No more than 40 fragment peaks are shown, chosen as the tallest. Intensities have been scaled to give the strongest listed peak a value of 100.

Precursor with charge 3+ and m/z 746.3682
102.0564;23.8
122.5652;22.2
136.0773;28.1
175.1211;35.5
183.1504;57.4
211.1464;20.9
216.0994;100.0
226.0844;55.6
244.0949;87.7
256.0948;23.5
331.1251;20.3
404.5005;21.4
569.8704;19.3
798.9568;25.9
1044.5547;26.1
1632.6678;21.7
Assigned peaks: 175.1211 (y(1)), 1044.5547 (y(8)), 244.0949 (b(2)), 331.1251 (b(3)), 226.0844 (b(2)-H2O), 216.0994 (a(2)), 102.0564 (immonium E), 136.0773 (immonium Y)
Candidates:
1. NESSPIYLASMLEHDYLVR [possible, 60%]

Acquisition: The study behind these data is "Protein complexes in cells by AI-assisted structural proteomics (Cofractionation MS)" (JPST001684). In terms of species, the sample is from Bacillus subtilis subsp. subtilis str. 168. Conditions of this sample: strain: 168. The digest was prepared with trypsin. Instrument = Q Exactive.